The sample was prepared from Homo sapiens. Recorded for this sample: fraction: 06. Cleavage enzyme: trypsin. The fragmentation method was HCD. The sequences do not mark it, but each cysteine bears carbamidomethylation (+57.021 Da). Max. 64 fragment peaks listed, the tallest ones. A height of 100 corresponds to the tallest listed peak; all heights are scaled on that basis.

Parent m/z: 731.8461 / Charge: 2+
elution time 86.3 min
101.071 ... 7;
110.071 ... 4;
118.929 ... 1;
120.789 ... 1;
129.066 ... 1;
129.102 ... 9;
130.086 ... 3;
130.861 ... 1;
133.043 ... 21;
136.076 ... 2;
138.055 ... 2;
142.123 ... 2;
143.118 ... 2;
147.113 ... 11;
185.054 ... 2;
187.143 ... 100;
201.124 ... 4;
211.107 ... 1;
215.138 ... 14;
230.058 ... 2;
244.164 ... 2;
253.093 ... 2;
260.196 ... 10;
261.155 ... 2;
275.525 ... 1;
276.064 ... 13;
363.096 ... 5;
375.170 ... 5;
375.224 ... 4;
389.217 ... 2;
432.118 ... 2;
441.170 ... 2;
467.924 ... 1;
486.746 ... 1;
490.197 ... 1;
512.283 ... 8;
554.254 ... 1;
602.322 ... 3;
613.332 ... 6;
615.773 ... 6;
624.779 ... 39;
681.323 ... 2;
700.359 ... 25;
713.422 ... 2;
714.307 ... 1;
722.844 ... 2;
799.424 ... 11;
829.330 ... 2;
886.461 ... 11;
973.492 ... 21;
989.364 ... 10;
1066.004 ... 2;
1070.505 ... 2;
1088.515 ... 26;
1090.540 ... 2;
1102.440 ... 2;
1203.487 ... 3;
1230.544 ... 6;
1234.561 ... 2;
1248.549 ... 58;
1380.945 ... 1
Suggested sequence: TICDSSVSTHDLK - very high, 99%
PTMs: only the fixed ones
Share of listed intensity explained: 86%
Bond coverage: 12 of 12
Species: Homo sapiens
Neutral mass: 1461.678 Da
Peak annotations:
- 147.11: y(1)
- 260.20: y(2)
- 375.22: y(3)
- 512.28: y(4)
- 613.33: y(5)
- 700.36: y(6)
- 799.42: y(7)
- 886.46: y(8)
- 973.49: y(9)
- 1088.52: y(10)
- 1248.55: y(11)
- 624.78: y(11) 2+
- 681.32: y(12) 2+
- 215.14: b(2)
- 375.17: b(3)
- 490.20: b(4)
- 1203.49: b(11)
- 129.10: y(1)-H2O
- 130.09: y(1)-NH3
- 1070.51: y(10)-H2O
- 1230.54: y(11)-H2O
- 615.77: y(11)-H2O 2+
- 187.14: a(2)
- 722.84: prec-H2O 2+
- 253.09: HD internal
- 276.06: CD internal
- 363.10: CDS internal
- 441.17: STHD internal
- 110.07: imm. H
- 133.04: imm. C(cam)